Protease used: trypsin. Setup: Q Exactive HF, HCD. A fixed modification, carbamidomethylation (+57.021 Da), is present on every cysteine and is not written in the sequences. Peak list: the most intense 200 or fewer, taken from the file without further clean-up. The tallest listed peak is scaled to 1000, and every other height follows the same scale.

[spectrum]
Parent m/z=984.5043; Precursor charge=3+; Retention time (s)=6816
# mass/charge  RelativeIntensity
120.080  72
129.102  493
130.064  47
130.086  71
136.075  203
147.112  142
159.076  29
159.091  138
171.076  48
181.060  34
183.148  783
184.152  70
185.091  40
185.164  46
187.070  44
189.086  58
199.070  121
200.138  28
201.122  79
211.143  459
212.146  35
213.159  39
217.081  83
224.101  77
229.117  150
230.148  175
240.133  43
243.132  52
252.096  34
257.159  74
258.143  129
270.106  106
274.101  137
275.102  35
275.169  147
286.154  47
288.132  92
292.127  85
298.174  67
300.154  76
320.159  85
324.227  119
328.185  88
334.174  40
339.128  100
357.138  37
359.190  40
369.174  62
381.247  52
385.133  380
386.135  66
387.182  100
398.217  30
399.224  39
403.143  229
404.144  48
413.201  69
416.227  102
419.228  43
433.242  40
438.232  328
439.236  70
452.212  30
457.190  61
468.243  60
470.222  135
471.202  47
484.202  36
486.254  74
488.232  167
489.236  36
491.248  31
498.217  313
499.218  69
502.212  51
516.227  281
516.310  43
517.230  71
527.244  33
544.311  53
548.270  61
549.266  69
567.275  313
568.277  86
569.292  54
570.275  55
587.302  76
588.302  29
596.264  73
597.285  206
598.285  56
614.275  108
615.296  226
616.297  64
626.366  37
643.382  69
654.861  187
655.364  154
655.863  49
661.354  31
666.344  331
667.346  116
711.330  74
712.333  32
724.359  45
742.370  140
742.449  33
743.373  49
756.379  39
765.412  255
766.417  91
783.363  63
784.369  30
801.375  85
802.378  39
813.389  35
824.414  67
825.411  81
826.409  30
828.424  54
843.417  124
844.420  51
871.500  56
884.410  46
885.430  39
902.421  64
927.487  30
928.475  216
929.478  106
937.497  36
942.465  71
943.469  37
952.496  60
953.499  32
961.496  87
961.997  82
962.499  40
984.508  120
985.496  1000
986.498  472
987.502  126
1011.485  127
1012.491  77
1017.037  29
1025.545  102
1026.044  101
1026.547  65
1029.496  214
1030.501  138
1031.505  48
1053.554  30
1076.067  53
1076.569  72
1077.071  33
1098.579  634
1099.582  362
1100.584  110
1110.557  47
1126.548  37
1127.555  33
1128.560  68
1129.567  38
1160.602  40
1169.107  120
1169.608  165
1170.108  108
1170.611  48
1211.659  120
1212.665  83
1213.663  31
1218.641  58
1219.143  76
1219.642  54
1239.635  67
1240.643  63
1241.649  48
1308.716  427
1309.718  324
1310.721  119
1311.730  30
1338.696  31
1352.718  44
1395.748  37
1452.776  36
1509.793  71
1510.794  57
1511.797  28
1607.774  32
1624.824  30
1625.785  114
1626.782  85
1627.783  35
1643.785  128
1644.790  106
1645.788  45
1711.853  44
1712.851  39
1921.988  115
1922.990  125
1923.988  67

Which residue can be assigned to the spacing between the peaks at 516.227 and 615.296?
Here the gap is 99.069, a match for valine (V) with its residue mass of 99.068.

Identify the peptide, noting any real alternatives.
1) ESADLVWTKPLSDGGSPILGYVVEYQK - 99%

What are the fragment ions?
129.102 -> y1-H2O, 130.086 -> y1-NH3, 136.075 -> Y immonium, 147.112 -> y1, 159.076 -> internal-SA, 159.091 -> W immonium, 183.148 -> internal-PL-CO, 184.152 -> internal-PL-CO isotope, 185.091 -> internal-SP, 185.164 -> internal-LV-CO, 187.070 -> internal-AD, 189.086 -> a2, 199.070 -> b2-H2O, 201.122 -> internal-LS, 211.143 -> internal-PL, 212.146 -> internal-PL isotope, 213.159 -> internal-LV, 217.081 -> b2, 229.117 -> internal-DL, 230.148 -> internal-TK, 257.159 -> y2-H2O, 258.143 -> y2-NH3, 270.106 -> b3-H2O, 274.101 -> internal-SAD, 275.102 -> internal-SAD isotope, 275.169 -> y2, 286.154 -> internal-VW, 288.132 -> internal-WT, 292.127 -> internal-YQ, 298.174 -> internal-PLS, 300.154 -> internal-ADL, 320.159 -> internal-GYV, 324.227 -> internal-PIL, 328.185 -> internal-DLV, 334.174 -> internal-LGY, 381.247 -> internal-PILG, 385.133 -> b4-H2O, 386.135 -> b4-H2O isotope, 398.217 -> internal-WTK-H2O, 399.224 -> internal-ADLV, 403.143 -> b4, 404.144 -> b4 isotope, 413.201 -> internal-PLSD, 416.227 -> internal-WTK, 419.228 -> internal-GYVV, 433.242 -> internal-LGYV, 438.232 -> y3, 439.236 -> y3 isotope, 470.222 -> internal-PLSDG, 488.232 -> a5, 489.236 -> a5 isotope, 491.248 -> internal-YVVE, 498.217 -> b5-H2O, 499.218 -> b5-H2O isotope, 516.227 -> b5, 517.230 -> b5 isotope, 527.244 -> internal-PLSDGG, 544.311 -> internal-PILGY, 549.266 -> y4-H2O, 567.275 -> y4, 568.277 -> y4 isotope, 587.302 -> a6, 588.302 -> a6 isotope, 597.285 -> b6-H2O, 598.285 -> b6-H2O isotope, 615.296 -> b6, 616.297 -> b6 isotope, 643.382 -> internal-PILGYV, 654.861 -> y11²⁺, 655.364 -> y11²⁺ isotope, 655.863 -> y11²⁺ 2nd isotope, 666.344 -> y5, 667.346 -> y5 isotope, 765.412 -> y6, 766.417 -> y6 isotope, 783.363 -> b7-H2O, 784.369 -> b7-H2O isotope, 801.375 -> b7, 802.378 -> b7 isotope, 813.389 -> b16-H2O²⁺, 884.410 -> b8-H2O, 902.421 -> b8, 928.475 -> y7, 929.478 -> y7 isotope, 952.496 -> y18-H2O²⁺, 961.496 -> y18²⁺, 961.997 -> y18²⁺ isotope, 962.499 -> y18²⁺ 2nd isotope, 984.508 -> parent³⁺, 1017.037 -> y19-NH3²⁺, 1025.545 -> y19²⁺, 1026.044 -> y19²⁺ isotope, 1026.547 -> y19²⁺ 2nd isotope, 1076.067 -> y20²⁺, 1076.569 -> y20²⁺ isotope, 1077.071 -> y20²⁺ 2nd isotope, 1098.579 -> y9, 1099.582 -> y9 isotope, 1100.584 -> y9 2nd isotope, 1160.602 -> y21-NH3²⁺, 1169.107 -> y21²⁺, 1169.608 -> y21²⁺ isotope, 1170.108 -> y21²⁺ 2nd isotope, 1170.611 -> y21²⁺ 3rd isotope, 1211.659 -> y10, 1212.665 -> y10 isotope, 1213.663 -> y10 2nd isotope, 1218.641 -> y22²⁺, 1219.143 -> y22²⁺ isotope, 1219.642 -> y22²⁺ 2nd isotope, 1308.716 -> y11, 1309.718 -> y11 isotope, 1310.721 -> y11 2nd isotope, 1311.730 -> y11 3rd isotope, 1395.748 -> y12, 1452.776 -> y13, 1509.793 -> y14, 1510.794 -> y14 isotope, 1511.797 -> y14 2nd isotope, 1624.824 -> y15, 1625.785 -> b16-H2O, 1626.782 -> b16-H2O isotope, 1627.783 -> b16-H2O 2nd isotope, 1643.785 -> b16, 1644.790 -> b16 isotope, 1645.788 -> b16 2nd isotope, 1711.853 -> y16, 1712.851 -> y16 isotope, 1921.988 -> y18, 1922.990 -> y18 isotope, 1923.988 -> y18 2nd isotope